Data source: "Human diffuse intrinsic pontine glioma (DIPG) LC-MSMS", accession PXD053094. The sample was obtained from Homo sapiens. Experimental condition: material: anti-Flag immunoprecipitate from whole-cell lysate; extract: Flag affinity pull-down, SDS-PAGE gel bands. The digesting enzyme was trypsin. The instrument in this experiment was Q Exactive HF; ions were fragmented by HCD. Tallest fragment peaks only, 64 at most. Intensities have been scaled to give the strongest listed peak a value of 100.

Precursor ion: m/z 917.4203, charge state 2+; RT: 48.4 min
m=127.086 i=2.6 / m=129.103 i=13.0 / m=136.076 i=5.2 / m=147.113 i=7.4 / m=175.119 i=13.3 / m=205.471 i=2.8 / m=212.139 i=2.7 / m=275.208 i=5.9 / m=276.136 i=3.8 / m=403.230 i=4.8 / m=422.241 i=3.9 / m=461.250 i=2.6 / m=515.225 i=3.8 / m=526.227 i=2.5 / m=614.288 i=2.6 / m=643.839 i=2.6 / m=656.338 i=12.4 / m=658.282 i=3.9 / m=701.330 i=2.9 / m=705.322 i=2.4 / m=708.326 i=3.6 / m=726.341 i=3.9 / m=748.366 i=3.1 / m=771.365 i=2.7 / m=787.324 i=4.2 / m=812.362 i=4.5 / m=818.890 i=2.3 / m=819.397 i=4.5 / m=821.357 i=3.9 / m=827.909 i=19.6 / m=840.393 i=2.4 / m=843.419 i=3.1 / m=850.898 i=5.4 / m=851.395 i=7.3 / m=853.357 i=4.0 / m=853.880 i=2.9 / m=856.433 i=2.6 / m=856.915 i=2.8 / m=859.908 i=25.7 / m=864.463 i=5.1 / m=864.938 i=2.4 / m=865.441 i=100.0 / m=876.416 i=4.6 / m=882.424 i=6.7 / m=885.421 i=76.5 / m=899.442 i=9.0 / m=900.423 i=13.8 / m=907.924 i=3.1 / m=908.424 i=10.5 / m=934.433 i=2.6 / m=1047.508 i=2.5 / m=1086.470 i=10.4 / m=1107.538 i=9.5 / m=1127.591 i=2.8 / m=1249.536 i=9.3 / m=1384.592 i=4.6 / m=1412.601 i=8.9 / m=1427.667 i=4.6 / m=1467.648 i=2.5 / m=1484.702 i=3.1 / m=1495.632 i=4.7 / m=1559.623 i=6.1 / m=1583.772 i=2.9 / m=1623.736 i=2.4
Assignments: 885.421 -> parent-64^2+, 859.908 -> y13^2+, 827.909 -> y13-64^2+, 900.423 -> b7, 129.103 -> y1-18, 908.424 -> parent-18^2+, 1086.470 -> b9, 1249.536 -> b10, 1412.601 -> b11, 147.113 -> y1, 851.395 -> y13-17^2+, 1559.623 -> b12, 275.208 -> y2, 850.898 -> y13-18^2+, 136.076 -> imm(Y), 1495.632 -> b12-64, 787.324 -> b6, 658.282 -> b5, 422.241 -> y3, 748.366 -> y5, 934.433 -> y7, 1047.508 -> y8, 1623.736 -> b13-64
Match: DQREEELGEYYM(ox)KK
How sure: 99%
Mods: oxidation on M12; Formula: C78H120N20O29S; Precursor mass error: +0.5 ppm; Protein match: Transcription elongation factor SPT5 (SUPT5H, O00267); Protein's organism: Homo sapiens; Residues whose order the peaks leave open: Q2-E5, G8-E9